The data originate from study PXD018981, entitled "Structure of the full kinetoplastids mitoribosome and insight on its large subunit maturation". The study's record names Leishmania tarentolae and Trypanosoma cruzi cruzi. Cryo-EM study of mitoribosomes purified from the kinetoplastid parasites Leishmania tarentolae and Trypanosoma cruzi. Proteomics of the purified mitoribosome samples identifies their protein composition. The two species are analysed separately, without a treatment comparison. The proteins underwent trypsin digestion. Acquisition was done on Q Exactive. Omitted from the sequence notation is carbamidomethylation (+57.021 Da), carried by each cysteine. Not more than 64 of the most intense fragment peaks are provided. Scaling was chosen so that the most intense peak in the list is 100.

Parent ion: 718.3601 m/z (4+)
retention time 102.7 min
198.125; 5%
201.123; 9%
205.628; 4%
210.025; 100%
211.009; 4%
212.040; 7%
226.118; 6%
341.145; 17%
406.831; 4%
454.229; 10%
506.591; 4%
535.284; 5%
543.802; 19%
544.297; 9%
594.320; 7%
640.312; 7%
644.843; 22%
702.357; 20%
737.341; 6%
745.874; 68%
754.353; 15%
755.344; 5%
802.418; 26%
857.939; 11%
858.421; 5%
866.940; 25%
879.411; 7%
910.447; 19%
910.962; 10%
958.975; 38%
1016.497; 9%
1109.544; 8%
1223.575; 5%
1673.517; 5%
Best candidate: VTPQDLWNPSELSDTTPPSRHSIHR [99%]
Mods: none | Molecular formula: C124H192N38O41 | Theoretical neutral mass: 2869.4107 Da | Explained intensity: 64% | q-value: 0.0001 | Order not fixed by the main ion series: V1-T2, Q4-N8, P17-S22, I23-R25
What each peak is: int(PQ-CO) at 198.125; b2 at 201.123; int(PQ) at 226.118; int(PQD) at 341.145; int(PQDL) at 454.229; y14³⁺ at 535.284; y9²⁺ at 543.802; y10²⁺ at 594.320; y11²⁺ at 644.843; y12²⁺ at 702.357; y13²⁺ at 745.874; int(PQDLWN) at 754.353; y14²⁺ at 802.418; y15-H2O²⁺ at 857.939; y22³⁺ at 858.421; y15²⁺ at 866.940; y16²⁺ at 910.447; y17²⁺ at 958.975; b22²⁺ at 1223.575